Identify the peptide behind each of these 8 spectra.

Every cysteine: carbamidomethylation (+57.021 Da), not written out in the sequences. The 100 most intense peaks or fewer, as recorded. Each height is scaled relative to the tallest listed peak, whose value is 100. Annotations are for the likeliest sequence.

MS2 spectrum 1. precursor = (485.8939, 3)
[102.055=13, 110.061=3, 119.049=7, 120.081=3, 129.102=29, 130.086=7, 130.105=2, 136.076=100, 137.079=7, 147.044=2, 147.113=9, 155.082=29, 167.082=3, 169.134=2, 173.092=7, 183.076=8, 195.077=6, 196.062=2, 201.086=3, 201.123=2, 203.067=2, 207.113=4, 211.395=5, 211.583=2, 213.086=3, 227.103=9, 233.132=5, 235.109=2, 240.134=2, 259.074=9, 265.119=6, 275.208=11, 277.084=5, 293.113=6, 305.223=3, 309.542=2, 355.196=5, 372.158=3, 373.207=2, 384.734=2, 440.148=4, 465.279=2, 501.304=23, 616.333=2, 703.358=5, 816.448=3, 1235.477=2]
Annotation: 147.113 -> y1 +K | 275.208 -> y2 +K | 501.304 -> y4 +PE | 616.333 -> y5 +D | 703.358 -> y6 +S | 816.448 -> y7 +L | 201.086 -> b2 +EA | 129.102 -> y1-H2O | 130.086 -> y1-NH3 | 183.076 -> b2-H2O | 102.055 -> a1 | 173.092 -> a2 | 201.123 -> LS internal | 203.067 -> SD internal | 207.113 -> AY-CO internal | 213.086 -> DP internal | 227.103 -> PE internal | 235.109 -> AY internal | 259.074 -> EM[Oxidation]-H2O internal | 265.119 -> YE-CO internal | 277.084 -> EM[Oxidation] internal | 293.113 -> YE internal | 355.196 -> PEK internal | 440.148 -> YEM[Oxidation] internal | 136.076 -> imm(Y) | 130.105 -> y1-H2O isotope | 137.079 -> imm(Y) isotope
Assignment: EAYEM[Oxidation]LSDPEKK
Confidence: 99%
Runners-up: nothing close
Molecular formula: C62H98N14O24S | Calculated monoisotopic mass: 1454.6599 Da | Matched intensity: 77% | Observed mass: 1454.660 Da

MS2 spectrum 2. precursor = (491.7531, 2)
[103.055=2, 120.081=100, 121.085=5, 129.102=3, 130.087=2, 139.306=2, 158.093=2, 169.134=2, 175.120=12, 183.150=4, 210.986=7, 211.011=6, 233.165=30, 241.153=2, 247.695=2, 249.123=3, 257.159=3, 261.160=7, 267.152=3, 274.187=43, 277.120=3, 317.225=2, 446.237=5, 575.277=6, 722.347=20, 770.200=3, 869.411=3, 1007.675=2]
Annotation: 175.120 -> y1 +R | 274.187 -> y2 +V | 446.237 -> y4 +GD | 575.277 -> y5 +E | 722.347 -> y6 +F | 869.411 -> y7 +F | 261.160 -> b2 +LF | 158.093 -> y1-NH3 | 257.159 -> y2-NH3 | 233.165 -> a2 | 249.123 -> FE-CO internal | 277.120 -> FE internal | 120.081 -> imm(F) | 121.085 -> imm(F) isotope
Assignment: LFFEGDVR
Confidence: 99%
Runners-up: nothing close
Molecular formula: C46H67N11O13 | Calculated monoisotopic mass: 981.4920 Da | Matched intensity: 85% | Observed mass: 981.492 Da

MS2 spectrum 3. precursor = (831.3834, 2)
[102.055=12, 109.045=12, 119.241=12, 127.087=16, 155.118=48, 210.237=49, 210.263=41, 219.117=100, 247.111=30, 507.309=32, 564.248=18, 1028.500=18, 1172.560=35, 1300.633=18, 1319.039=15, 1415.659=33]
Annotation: 507.309 -> y4 | 1028.500 -> y9 | 1172.560 -> y11 +GS | 1300.633 -> y13 +GA | 1415.659 -> y14 +D | 247.111 -> b2 +M[Oxidation]V | 219.117 -> a2
Assignment: M[Oxidation]VDGAGSAFSTDGFRK
Confidence: 90%
Runners-up: nothing close
Molecular formula: C70H108N20O25S | Calculated monoisotopic mass: 1660.7515 Da | Matched intensity: 54% | Observed mass: 1660.752 Da

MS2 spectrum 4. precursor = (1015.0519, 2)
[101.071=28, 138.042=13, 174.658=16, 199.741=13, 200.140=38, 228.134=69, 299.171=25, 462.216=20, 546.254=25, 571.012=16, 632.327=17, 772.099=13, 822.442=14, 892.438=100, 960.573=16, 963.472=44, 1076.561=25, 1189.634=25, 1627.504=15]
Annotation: 462.216 -> y4 | 632.327 -> y6 +GL | 892.438 -> y8 +PY | 963.472 -> y9 +A | 1076.561 -> y10 +L | 1189.634 -> y11 +L | 228.134 -> b2 +NL | 299.171 -> b3 +A | 822.442 -> b8-H2O | 200.140 -> a2 | 546.254 -> PYGLD internal | 101.071 -> imm(Q)
Assignment: NLATAQQLLLAPYGLDEAK
Confidence: 90%
Runners-up: nothing close
Molecular formula: C91H149N23O29 | Calculated monoisotopic mass: 2028.0892 Da | Matched intensity: 80% | Observed mass: 2028.089 Da

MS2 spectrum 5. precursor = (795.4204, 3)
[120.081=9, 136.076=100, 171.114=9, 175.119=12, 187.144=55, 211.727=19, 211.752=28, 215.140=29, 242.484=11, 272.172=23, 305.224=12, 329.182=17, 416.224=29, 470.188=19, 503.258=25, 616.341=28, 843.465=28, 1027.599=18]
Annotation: 175.119 -> y1 +R | 272.172 -> y2 +P | 416.224 -> y4 +GS | 503.258 -> y5 +S | 616.341 -> y6 +L | 843.465 -> y8 +NL | 1027.599 -> y10 +AL | 215.140 -> b2 +TL | 329.182 -> b3 +N | 187.144 -> a2 | 171.114 -> VA internal | 470.188 -> PDAAD internal | 136.076 -> imm(Y)
Assignment: TLNPDAADPTYVVALNLLSGSPR
Confidence: 90%
Runners-up: nothing close
Molecular formula: C105H170N28O35 | Calculated monoisotopic mass: 2383.2383 Da | Matched intensity: 83% | Observed mass: 2383.239 Da

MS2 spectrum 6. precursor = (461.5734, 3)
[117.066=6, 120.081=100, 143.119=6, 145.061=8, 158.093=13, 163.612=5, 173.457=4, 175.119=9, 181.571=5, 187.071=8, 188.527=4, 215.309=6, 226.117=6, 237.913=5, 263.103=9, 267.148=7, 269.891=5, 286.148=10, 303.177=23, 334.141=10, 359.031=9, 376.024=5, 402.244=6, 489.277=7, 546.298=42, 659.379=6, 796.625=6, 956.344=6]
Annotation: 175.119 -> y1 +R | 303.177 -> y3 +AG | 402.244 -> y4 +V | 489.277 -> y5 +S | 546.298 -> y6 +G | 659.379 -> y7 +I | 145.061 -> b2 +GS | 158.093 -> y1-NH3 | 286.148 -> y3-NH3 | 117.066 -> a2 | 187.071 -> DA internal | 263.103 -> FD internal | 334.141 -> FDA internal | 120.081 -> imm(F)
Assignment: GSFFDAVIGSVAGR
Confidence: 99%
Runners-up: nothing close
Molecular formula: C62H95N17O19 | Calculated monoisotopic mass: 1381.6990 Da | Matched intensity: 76% | Observed mass: 1381.698 Da

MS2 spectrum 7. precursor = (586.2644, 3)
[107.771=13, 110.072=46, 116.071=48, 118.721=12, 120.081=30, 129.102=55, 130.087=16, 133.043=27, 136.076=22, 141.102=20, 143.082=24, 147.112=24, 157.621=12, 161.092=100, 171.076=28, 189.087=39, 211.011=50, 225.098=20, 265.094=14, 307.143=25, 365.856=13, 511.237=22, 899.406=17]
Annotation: 147.112 -> y1 +K | 307.143 -> y2 +C | 511.237 -> y4 +GF | 899.406 -> y7 +PYQ | 189.087 -> b2 +TS | 129.102 -> y1-H2O | 130.087 -> y1-NH3 | 171.076 -> b2-H2O | 161.092 -> a2 | 225.098 -> SH internal | 110.072 -> imm(H) | 120.081 -> imm(F) | 133.043 -> imm(C(cam)) | 136.076 -> imm(Y)
Assignment: TSACSHITPYQGFCK
Confidence: 90%
Runners-up: nothing close
Molecular formula: C75H113N21O24S2 | Calculated monoisotopic mass: 1755.7709 Da | Matched intensity: 70% | Observed mass: 1755.771 Da

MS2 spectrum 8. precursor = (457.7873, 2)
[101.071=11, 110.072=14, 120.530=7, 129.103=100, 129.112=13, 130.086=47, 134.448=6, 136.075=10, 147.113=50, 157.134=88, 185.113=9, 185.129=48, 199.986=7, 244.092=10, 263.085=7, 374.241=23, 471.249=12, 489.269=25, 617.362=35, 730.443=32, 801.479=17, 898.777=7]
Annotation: 147.113 -> y1 +K | 374.241 -> y4 +AGV | 489.269 -> y5 +D | 617.362 -> y6 +K | 730.443 -> y7 +I | 801.479 -> y8 +A | 185.129 -> b2 +IA | 129.103 -> y1-H2O | 130.086 -> y1-NH3 | 157.134 -> a2 | 244.092 -> DAG internal
Assignment: IAIKDAGVK
Confidence: 99%
Runners-up: nothing close
Molecular formula: C41H75N11O12 | Calculated monoisotopic mass: 913.5597 Da | Matched intensity: 82% | Observed mass: 913.560 Da

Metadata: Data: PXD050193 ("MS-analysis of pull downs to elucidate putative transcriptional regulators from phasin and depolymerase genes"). Organism(s): Cupriavidus necator H16. Protease: trypsin. The measurements were made on Q Exactive HF. These are deconvoluted peaks, so an ion of higher charge, the precursor included, can appear at its 1+ m/z.